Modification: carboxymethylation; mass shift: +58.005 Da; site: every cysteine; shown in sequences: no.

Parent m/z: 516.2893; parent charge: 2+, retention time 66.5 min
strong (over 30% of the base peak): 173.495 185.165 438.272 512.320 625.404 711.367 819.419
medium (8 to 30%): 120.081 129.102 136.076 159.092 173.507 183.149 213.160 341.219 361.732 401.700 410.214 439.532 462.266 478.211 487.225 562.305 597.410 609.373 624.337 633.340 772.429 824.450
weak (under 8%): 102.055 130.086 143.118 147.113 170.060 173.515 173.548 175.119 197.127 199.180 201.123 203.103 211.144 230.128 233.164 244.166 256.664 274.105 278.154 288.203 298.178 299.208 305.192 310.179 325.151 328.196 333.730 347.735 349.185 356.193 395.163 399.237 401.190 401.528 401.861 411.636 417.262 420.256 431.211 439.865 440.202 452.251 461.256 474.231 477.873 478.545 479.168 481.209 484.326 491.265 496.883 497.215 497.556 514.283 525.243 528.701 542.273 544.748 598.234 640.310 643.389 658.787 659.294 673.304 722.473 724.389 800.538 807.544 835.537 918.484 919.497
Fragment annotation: 129.10 (y1-H2O); 130.09 (y1-NH3); 147.11 (y1); 159.09 (Imm-W); 185.17 (a2); 213.16 (b2); 278.15 (y2); 356.19 (int AANV); 399.24 (b3); 401.70 (y7-NH3^2); 410.21 (y7^2); 491.27 (y4); 562.31 (y5); 633.34 (y6); 819.42 (y7); 918.48 (y8)
Matches:
#1 LVWAANVMK - 99%
Mods: none; Elemental formula: C48H78N12O11S; Calculated monoisotopic mass: 1030.5634 Da; Bonds covered: 7 of 8; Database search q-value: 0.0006; Order taken from the database: N6-V7
Likely interfering peptide: LRLEIPISGEPPPK/3 at m/z 515.97, with 244.17 (y2); 341.22 (y3); 438.27 (y4); 512.32 (b4); 624.34 (y6); 625.40 (b5); 711.37 (y7); 824.45 (y8); 835.54 (b7)

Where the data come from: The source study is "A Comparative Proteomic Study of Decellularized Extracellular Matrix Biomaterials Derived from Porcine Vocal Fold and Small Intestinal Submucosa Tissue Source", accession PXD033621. Derived from Sus scrofa. Conditions of this sample: material: vocal fold; treatment: decellularized. Protein digestion was performed with trypsin. Recorded on Orbitrap Fusion.